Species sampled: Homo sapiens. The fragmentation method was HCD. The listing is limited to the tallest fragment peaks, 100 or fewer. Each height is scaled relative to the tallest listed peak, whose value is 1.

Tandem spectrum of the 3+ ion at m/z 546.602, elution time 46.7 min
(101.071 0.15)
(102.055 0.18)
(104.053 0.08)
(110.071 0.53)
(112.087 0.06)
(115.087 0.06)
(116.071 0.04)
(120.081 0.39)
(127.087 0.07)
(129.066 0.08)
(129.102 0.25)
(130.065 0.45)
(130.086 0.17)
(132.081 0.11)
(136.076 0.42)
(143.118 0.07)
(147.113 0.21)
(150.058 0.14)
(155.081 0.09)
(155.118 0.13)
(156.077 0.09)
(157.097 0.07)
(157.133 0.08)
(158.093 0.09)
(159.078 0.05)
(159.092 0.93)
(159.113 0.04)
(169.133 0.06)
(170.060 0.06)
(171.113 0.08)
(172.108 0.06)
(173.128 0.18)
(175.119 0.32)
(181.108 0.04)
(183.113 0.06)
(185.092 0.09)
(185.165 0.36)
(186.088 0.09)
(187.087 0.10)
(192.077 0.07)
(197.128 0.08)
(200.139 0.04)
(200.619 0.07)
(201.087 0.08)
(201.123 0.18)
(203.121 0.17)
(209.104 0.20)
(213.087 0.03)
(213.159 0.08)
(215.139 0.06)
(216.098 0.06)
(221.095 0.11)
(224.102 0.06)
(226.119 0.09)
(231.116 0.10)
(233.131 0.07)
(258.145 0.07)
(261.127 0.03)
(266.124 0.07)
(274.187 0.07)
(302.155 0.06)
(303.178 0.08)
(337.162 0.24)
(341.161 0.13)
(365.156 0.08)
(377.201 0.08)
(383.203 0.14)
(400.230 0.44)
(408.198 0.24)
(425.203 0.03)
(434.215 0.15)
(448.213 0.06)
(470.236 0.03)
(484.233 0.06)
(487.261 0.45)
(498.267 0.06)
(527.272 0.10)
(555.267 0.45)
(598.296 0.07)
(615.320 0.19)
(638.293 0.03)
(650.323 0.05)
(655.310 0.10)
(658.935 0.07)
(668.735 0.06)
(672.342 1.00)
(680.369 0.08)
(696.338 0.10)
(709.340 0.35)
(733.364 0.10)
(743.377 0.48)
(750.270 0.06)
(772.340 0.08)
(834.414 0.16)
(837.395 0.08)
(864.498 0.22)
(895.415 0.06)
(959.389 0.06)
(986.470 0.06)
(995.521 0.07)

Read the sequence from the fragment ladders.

Charge 3+ and m/z 546.602 put the neutral mass of the precursor at 1636.784 Da.

y series (read from the C-terminus; start 19.018, water plus a proton):
y1 175.119: +156.101 = R
y(n) 303.178: +128.059 = a gap, perhaps Q, or A + G
y(n) 400.230: +97.052 = P
y(n) 487.261: +87.031 = S
y(n) 615.320: +128.059 = Q
y(n) 672.342: +57.022 = G
y(n) 743.377: +71.035 = A
y(n) 986.470: +243.093 = a gap, perhaps D + Q, or E + N, or G + W
Mass difference, last y ion to MH+: 651.32 = a gap, left open

b ladder as read from the N-terminus, with a proton (1.007) as the base:
b2 209.104: +208.097 = a gap, perhaps A + H
b3 337.162: +128.058 = Q
b4 408.198: +71.036 = A
b5 555.267: +147.069 = F
b7 709.340: +154.073 = a gap, perhaps G + P
b8 895.415: +186.075 = W

Given the precursor mass, the b ion at 555.267 and the y ion at 986.470 break bonds that are 97.06 apart: P
Given the precursor mass, the b ion at 709.340 and the y ion at 986.470 break bonds that are 57.01 apart: G

The steps fix [208.097]QAFPGWAGQSP[128.059]R, where a mass stands for residues that they leave open.

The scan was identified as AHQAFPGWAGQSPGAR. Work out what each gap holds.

208.097 Da is AH, whose residues add up to 208.096.
128.059 Da is GA, whose residues add up to 128.059.
The peptide's calculated mass is 1636.786 Da.

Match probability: 99%
Peak assignments: y1 = 175.12, y3 = 303.18, y4 = 400.23, y4²⁺ = 200.62, y5 = 487.26, y6 = 615.32, y7 = 672.34, y8 = 743.38, y10 = 986.47, b2 = 209.10, b3 = 337.16, b4 = 408.20, b5 = 555.27, b7 = 709.34, b8 = 895.42, b8²⁺ = 448.21, y1-NH3 = 158.09, y4-NH3 = 383.20, y5-NH3 = 470.24, y6-NH3 = 598.30, y7-NH3 = 655.31, a2 = 181.11, a5 = 527.27, int PG-CO = 127.09, int AG = 129.07, int PG = 155.08, int SP-CO = 157.10, int SP = 185.09, int GQ = 186.09, int QS = 216.10, int PGA = 226.12, int HQ = 266.12, int PGW = 341.16, int HQAF = 484.23, imm Q = 101.07, imm H = 110.07, imm R-NH3 = 112.09, imm F = 120.08, imm W = 159.09